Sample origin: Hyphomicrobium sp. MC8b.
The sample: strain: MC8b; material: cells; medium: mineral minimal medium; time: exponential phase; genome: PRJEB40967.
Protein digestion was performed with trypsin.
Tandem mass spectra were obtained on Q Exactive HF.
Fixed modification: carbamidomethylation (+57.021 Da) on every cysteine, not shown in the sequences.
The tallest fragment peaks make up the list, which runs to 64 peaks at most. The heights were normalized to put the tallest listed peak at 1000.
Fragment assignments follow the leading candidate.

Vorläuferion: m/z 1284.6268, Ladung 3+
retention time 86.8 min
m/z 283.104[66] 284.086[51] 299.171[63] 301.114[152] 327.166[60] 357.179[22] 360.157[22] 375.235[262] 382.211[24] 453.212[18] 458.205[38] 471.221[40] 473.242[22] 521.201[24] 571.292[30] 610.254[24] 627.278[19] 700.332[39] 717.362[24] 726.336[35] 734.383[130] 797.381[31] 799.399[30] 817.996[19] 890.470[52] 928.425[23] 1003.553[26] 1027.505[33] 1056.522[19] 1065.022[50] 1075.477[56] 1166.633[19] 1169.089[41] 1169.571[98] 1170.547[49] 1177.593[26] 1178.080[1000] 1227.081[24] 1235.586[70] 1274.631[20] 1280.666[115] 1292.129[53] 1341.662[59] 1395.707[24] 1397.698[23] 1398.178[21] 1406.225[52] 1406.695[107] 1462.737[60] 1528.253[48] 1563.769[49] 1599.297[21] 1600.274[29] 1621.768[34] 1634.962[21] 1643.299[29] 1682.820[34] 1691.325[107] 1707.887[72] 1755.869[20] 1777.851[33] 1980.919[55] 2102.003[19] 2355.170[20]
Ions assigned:
ion	m/z
y3	375.235
y6	734.383
y8	890.470
y9	1003.553
y10	1166.633
y11	1280.666
y12	1395.707
y18++	1065.022
y20	2355.170
y20++	1178.080
y21++	1235.586
y22++	1292.129
y23++	1341.662
y25++	1462.737
y26++	1528.253
y27++	1563.769
y28++	1599.297
y30++	1691.325
b3	299.171
b5	471.221
b8	726.336
b9	797.381
b10	928.425
b12	1170.547
y4-NH3	473.242
y6-NH3	717.362
y18-NH3++	1056.522
y20-H2O++	1169.089
y20-NH3++	1169.571
y21-NH3++	1227.081
y30-NH3++	1682.820
b5-H2O	453.212
internal QGD	301.114
internal PSAA	327.166
internal PFD	360.157
internal PSAAM	458.205
internal PSAAML	571.292
Interpretation: GIQGDPSAAMLEVLDPEQNSTFRDNYLGVPFDLSR
Chance of being right: 99%
PTMs: none
Molecular formula: C168H259N45O57S
Precursor mass error: +2.9 ppm
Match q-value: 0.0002
Source protein: Lon protease (lon, A0A1I7MTX0)
Measured neutral mass: 3850.859 Da
Stretches of unproven order: G1-Q3, G4-D5, P6-S7, L11-E12, P16-E17, Q18-R23, G28-V29, P30-D32, L33-R35